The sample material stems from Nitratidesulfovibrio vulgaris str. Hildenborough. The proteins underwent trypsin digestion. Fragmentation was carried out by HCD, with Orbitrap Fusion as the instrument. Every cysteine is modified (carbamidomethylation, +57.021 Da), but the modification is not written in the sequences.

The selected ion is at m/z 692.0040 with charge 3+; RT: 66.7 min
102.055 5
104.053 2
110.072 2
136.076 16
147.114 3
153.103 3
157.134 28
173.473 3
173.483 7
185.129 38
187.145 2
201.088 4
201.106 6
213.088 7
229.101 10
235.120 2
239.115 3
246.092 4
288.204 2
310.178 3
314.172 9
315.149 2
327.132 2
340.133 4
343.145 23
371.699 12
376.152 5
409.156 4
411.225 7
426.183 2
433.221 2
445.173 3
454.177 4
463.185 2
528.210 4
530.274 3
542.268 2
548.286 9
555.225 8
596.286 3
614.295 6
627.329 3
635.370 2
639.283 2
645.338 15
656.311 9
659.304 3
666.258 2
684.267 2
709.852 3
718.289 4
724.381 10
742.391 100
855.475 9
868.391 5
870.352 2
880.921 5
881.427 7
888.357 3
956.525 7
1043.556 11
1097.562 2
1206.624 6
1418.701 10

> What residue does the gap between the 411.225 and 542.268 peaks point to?
The peaks are 131.043 apart, matching methionine (M) with residue mass 131.040.

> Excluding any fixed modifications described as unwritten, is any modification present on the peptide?
No reportable modification.

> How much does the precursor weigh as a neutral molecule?
Result 2072.990 Da; calc: (m/z − 1.00728) × 3.

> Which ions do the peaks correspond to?
  147.114 y1
  310.178 y2
  548.286 y4
  645.338 y5
  742.391 y6
  371.699 y6^2
  855.475 y7
  956.525 y8
  1043.556 y9
  1206.624 y10
  1418.701 y12
  709.852 y12^2
  880.921 y15^2
  185.129 b2
  314.172 b3
  411.225 b4
  542.268 b5
  656.311 b6
  868.391 b8
  530.274 y4-H2O
  627.329 y5-H2O
  724.381 y6-H2O
  639.283 b6-NH3
  157.134 a2
  201.088 internal AE
  201.106 internal PM-CO
  213.088 internal PD
  229.101 internal PM
  235.120 internal PH
  239.115 internal HT
  246.092 internal MN
  327.132 internal NPD
  343.145 internal PMN
  376.152 internal PDY
  433.221 internal PPHT
  463.185 internal PDYS
  555.225 internal PMNPD
  596.286 internal PPHTY
  718.289 internal PMNPDY
  102.055 immonium E
  104.053 immonium M
  110.072 immonium H
  136.076 immonium Y
  881.427 y15^2 isotope

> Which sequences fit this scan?
1) LAEPMNPDYSTLPPHTYK (confidence 99%)

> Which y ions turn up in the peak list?
y1, y2, y4, y5, y6, y7, y8, y9, y10, y12 and y15.

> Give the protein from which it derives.
Lipoprotein, putative (DVU_0148, Q72FR5), residues 50 to 67.

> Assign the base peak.
Peak at m/z 742.391, assigned y6: the last 6 residues (PPHTYK), charge 1+.

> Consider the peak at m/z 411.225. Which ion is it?
The signal at m/z 411.225 is annotated b4: the first 4 residues (LAEP), charge 1+.